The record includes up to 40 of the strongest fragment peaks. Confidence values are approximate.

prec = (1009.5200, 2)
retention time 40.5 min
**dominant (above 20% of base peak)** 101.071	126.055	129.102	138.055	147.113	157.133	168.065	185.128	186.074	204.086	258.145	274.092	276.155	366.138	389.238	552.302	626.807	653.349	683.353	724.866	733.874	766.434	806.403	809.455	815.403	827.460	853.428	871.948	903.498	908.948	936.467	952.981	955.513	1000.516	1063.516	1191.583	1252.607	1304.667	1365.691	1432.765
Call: LAQGTDKLQC(cam)HITYLEK
Estimated confidence: 0.99
Mods: carbamidomethylation on C10 | Error: -2.4 ppm | Explained intensity: 81% | Bonds covered: 14 of 16 | Species: Homo sapiens
Identified fragments: 101.071 imm. Q, 129.102 y1-H2O, 147.113 y1, 157.133 a2, 185.128 b2, 258.145 y2-H2O, 276.155 y2, 389.238 y3, 552.302 y4, 626.807 b11 2+, 653.349 y5, 683.353 b12 2+, 724.866 b13-H2O 2+, 733.874 b13 2+, 766.434 y6, 806.403 b14-H2O 2+, 809.455 b8-H2O, 815.403 b14 2+, 827.460 b8, 853.428 y14 2+, 871.948 b15 2+, 903.498 y7, 908.948 y15-NH3 2+, 936.467 b16 2+, 952.981 y16 2+, 955.513 b9, 1000.516 prec-H2O 2+, 1063.516 y8, 1191.583 y9, 1252.607 b11, 1304.667 y10, 1365.691 b12, 1432.765 y11

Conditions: organism=Homo sapiens. Conditions of this sample: material: ejaculated spermatozoa. The sample was digested using trypsin. Frag. method: HCD.